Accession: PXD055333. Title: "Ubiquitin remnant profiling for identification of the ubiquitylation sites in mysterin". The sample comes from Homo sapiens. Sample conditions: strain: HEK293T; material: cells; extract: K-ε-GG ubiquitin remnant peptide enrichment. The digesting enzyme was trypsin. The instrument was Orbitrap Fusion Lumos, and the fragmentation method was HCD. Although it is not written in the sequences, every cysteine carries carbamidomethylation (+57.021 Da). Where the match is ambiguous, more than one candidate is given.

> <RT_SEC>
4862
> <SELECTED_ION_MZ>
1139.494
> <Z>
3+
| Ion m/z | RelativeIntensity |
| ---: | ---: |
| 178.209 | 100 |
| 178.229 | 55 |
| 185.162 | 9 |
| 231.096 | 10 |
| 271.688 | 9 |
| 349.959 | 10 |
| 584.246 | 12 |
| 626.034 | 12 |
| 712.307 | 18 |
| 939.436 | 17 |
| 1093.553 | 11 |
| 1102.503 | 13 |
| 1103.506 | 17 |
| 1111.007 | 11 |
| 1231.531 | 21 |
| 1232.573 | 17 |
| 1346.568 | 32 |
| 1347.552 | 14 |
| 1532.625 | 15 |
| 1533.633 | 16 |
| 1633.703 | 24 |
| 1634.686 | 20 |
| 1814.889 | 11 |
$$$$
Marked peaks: 584.246 y4 | 712.307 y5 +Q | 939.436 y7 +NI | 1102.503 y8 +Y | 1231.531 y9 +E | 1346.568 y10 +D | 1532.625 y11 +W | 1633.703 y12 +T | 1103.506 y8 M+1 | 1533.633 y11 M+1
Sequences that fit:
1. QQFVEYDK(+114.04)NSDDTVTWDEYNIQMYDR, strong, 90%
Formula: C148H210N38O54S
Cleavages seen: 8 of 25
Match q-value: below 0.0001
Protein match: Reticulocalbin-2 (RCN2, Q14257)
Residues: 104-129
Organism: Homo sapiens
Measured neutral mass: 3415.460 Da
Residues the ladder does not order: Q1-V14, N20-I21, M23-R26